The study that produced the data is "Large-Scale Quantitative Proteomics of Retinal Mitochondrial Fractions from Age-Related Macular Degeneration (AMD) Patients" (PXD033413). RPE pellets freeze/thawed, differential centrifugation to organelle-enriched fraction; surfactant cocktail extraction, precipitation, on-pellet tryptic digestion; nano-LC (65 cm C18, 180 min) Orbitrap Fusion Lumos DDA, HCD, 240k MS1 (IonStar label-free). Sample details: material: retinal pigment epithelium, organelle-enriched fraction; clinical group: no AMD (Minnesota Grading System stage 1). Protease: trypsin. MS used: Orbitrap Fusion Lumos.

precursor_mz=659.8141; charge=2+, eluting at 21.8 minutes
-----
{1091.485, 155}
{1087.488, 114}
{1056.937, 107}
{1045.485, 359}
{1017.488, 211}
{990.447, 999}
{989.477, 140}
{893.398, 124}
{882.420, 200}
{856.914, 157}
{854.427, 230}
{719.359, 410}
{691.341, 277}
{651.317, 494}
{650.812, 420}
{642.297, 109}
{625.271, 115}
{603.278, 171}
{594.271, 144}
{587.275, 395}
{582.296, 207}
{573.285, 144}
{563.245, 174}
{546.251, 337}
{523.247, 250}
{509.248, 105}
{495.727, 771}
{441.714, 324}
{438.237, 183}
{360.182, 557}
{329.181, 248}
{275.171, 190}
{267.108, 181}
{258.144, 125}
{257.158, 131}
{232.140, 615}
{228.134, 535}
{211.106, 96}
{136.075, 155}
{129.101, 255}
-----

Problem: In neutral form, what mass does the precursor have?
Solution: 1317.614 Da; that is (m/z − 1.00728) times 2.

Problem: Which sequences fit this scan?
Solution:
#1 LNTPSDKSEDGR (99%)

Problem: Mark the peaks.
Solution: 232.140: y2; 563.245: y5; 691.341: y6; 893.398: y8; 990.447: y9; 495.727: y9++; 1091.485: y10; 546.251: y10++; 603.278: y11++; 228.134: b2; 329.181: b3; 1087.488: b10; 594.271: y11-H2O++; 211.106: b2-NH3; 650.812: precursor-H2O++; 651.317: precursor-H2O++ M+1

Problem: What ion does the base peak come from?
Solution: Peak m/z 990.447 -> y9: the last 9 residues (PSDKSEDGR), charge 1+.